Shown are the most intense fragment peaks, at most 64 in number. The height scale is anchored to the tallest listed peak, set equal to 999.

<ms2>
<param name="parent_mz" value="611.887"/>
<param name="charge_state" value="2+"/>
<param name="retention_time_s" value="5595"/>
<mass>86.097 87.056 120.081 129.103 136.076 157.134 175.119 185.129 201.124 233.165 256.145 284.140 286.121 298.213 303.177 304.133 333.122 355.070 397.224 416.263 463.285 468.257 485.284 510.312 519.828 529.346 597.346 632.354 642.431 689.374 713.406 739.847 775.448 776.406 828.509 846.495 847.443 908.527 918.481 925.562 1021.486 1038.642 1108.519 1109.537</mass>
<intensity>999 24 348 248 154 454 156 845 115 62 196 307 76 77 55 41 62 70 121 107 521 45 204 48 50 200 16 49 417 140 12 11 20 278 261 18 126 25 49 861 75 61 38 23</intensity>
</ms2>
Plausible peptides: {"ALLPWLLLQR": "confident"}
Formula: C60H99N15O12; Intensity explained: 71%; Bonds covered: 8 of 9; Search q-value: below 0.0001; Observed mass: 1221.759 Da; Residues whose order the peaks leave open: A1-L2
Peak labels: [(86.097, "L/I immonium"), (157.134, "a2"), (175.119, "y1"), (185.129, "b2"), (256.145, "internal-PW-CO"), (284.140, "internal-PW"), (298.213, "b3"), (303.177, "y2"), (397.224, "internal-LPW"), (416.263, "y3"), (463.285, "y7 2+"), (510.312, "internal-LLPW"), (519.828, "y8 2+"), (529.346, "y4"), (642.431, "y5"), (828.509, "y6"), (925.562, "y7"), (1038.642, "y8")]

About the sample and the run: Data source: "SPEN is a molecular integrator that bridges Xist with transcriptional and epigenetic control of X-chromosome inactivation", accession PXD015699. The specimen is from Mus musculus. Sample conditions: material: nuclear extract; extract: GFP-trap immunoprecipitate. The digest was prepared with trypsin. MS/MS on Q Exactive HF-X, fragmentation by HCD.